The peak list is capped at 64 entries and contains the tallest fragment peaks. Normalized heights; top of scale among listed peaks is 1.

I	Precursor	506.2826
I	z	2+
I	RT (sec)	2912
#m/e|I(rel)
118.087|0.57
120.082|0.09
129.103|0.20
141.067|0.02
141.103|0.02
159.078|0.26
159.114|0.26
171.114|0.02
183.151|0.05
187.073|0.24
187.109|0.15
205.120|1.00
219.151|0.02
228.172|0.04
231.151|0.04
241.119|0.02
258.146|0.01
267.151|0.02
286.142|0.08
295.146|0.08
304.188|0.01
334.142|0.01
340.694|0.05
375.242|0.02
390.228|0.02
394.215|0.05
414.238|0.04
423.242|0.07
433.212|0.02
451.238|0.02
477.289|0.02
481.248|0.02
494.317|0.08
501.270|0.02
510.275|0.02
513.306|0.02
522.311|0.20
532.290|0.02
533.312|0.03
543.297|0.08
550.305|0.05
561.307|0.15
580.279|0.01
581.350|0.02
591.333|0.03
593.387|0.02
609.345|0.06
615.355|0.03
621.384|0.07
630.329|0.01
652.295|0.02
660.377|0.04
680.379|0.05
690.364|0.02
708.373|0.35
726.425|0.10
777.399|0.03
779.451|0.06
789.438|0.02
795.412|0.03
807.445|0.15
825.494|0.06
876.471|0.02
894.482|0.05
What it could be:
- DAVKFFVSV | high
Molecular formula: C49H74N10O13
Calculated monoisotopic mass: 1010.5437 Da
Precursor mass error: +6.9 ppm
Matched intensity: 75%
Cleavages seen: 7 of 8
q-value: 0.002
From protein: C-Jun-amino-terminal kinase-interacting protein 3 (MAPK8IP3, Q9UPT6)
Protein's organism: Homo sapiens
Ions assigned: y1 = 118.087, imm(F) = 120.082, a2 = 159.078, internal-AV = 171.114, b2 = 187.073, y2-H2O = 187.109, y2 = 205.120, internal-VK = 228.172, a3 = 258.146, internal-FF-CO = 267.151, b3 = 286.142, internal-FF = 295.146, y3 = 304.188, internal-VKF = 375.242, internal-FFV = 394.215, b4 = 414.238, internal-KFF = 423.242, internal-FFVS = 481.248, internal-VKFF = 522.311, a5 = 533.312, b5-H2O = 543.297, b5 = 561.307, a6 = 680.379, b6-H2O = 690.364, b6 = 708.373, y6 = 726.425, a7 = 779.451, b7-H2O = 789.438, b7 = 807.445, y7 = 825.494, b8-H2O = 876.471, b8 = 894.482

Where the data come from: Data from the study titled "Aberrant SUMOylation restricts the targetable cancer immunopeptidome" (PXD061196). The analysed material came from Homo sapiens. The sample: strain: Karpas-1106P; material: cells (cell line); health: primary mediastinal large B-cell lymphoma; extract: HLA class-I bound peptides (W6/32 immunopurification). Protease treatment was omitted before the peptides were measured. The spectra come from Q Exactive, and fragmentation was by HCD.